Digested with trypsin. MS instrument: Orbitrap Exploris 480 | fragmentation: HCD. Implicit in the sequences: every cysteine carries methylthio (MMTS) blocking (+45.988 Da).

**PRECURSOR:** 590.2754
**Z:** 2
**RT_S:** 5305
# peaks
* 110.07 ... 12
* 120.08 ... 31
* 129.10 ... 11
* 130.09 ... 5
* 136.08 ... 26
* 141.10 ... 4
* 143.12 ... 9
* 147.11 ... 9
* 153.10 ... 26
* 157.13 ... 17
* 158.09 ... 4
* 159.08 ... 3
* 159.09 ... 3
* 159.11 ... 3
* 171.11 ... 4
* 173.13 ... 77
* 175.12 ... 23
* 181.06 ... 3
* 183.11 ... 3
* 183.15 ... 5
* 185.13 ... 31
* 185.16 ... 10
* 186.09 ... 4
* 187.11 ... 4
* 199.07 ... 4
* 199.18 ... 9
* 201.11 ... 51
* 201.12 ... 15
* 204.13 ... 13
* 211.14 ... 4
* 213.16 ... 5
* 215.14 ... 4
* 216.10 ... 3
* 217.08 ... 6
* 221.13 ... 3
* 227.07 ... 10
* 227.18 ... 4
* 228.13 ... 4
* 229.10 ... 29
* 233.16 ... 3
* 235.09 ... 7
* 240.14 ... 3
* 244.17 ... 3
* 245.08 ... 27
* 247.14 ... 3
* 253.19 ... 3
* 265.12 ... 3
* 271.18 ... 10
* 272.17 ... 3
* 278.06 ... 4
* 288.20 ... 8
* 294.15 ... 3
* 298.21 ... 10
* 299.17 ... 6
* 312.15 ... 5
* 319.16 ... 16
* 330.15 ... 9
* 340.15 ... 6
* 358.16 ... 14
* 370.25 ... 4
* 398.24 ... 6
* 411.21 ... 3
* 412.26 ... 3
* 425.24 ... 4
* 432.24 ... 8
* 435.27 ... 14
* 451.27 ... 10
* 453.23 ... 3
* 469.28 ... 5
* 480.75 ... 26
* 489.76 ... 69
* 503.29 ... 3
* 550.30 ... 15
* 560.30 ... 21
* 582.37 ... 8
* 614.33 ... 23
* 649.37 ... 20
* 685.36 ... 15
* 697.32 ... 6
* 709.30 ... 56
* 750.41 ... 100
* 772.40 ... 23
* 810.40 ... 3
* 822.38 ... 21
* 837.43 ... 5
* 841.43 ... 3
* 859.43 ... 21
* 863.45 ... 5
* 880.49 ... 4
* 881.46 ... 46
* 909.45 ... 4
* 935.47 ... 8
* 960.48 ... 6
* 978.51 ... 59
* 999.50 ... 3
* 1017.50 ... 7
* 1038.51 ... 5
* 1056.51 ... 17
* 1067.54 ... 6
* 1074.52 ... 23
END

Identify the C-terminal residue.
Lysine [K].

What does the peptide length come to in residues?
11 residues.

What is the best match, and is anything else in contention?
{"EDLLCGAIDGK": "99%"}

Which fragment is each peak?
| m/z | ion |
|---|---|
| 129.10 | y1-H2O |
| 130.09 | y1-NH3 |
| 147.11 | y1 |
| 187.11 | y2-NH3 |
| 204.13 | y2 |
| 217.08 | a2 |
| 227.07 | b2-H2O |
| 245.08 | b2 |
| 319.16 | y3 |
| 340.15 | b3-H2O |
| 358.16 | b3 |
| 432.24 | y4 |
| 453.23 | b4-H2O |
| 503.29 | y5 |
| 560.30 | y6 |
| 709.30 | y7 |
| 822.38 | y8 |
| 935.47 | y9 |
Probably mixed in: SIPMTVDFIR, charge 2, m/z 589.82; its peaks: y1 175.12, b2 201.12, y2 288.20, y3 435.27, y4 550.30, y5 649.37, y6 750.41, y7 881.46, y8 978.51